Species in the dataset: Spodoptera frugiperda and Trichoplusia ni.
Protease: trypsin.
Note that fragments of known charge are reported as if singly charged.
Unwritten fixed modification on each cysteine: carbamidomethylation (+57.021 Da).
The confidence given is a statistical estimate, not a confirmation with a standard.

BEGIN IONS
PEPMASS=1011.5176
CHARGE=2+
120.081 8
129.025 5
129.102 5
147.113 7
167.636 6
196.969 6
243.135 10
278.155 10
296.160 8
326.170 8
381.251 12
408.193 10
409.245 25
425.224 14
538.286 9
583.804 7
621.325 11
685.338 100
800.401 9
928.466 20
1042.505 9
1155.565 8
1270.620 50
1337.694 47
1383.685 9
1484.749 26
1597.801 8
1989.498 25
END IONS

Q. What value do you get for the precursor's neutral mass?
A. Take the m/z, subtract 1.00728, multiply what remains by 2, and you get 2021.021 Da.

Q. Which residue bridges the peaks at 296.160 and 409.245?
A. A gap of 113.085 fits leucine or isoleucine (L/I), residue mass 113.084.

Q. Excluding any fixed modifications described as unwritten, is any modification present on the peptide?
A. Yes, this peptide carries cyclisation to pyroglutamate on the N-terminus.

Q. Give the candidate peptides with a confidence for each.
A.
#1 [Gln->pyro-Glu]-QLALETIDLNKDPYFMK [confident]

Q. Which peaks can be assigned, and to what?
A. 147.113 (y1), 278.155 (y2), 425.224 (y3), 685.338 (y5), 928.466 (y7), 1042.505 (y8), 1155.565 (y9), 1270.620 (y10), 1383.685 (y11), 1484.749 (y12), 296.160 (b3), 409.245 (b4), 538.286 (b5), 1337.694 (b12), 1597.801 (b14), 129.102 (y1-H2O), 408.193 (y3-NH3), 621.325 (b6-H2O), 381.251 (a4), 243.135 (int LE), 120.081 (immonium F)

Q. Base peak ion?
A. The identity of the m/z 685.338 peak is y5: the last 5 residues (PYFMK), charge 1+.

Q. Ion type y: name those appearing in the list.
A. y1, y2, y3, y5, y7, y8, y9, y10, y11 and y12.

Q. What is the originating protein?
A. Splicing factor 3A subunit 2 (LOC118263834, A0A9R0CWV9, Spodoptera frugiperda), residues 32 to 48 (other genes whose proteins hold it: 1).

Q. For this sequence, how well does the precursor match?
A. The expected m/z is 1011.5163, making the error +1.3 ppm.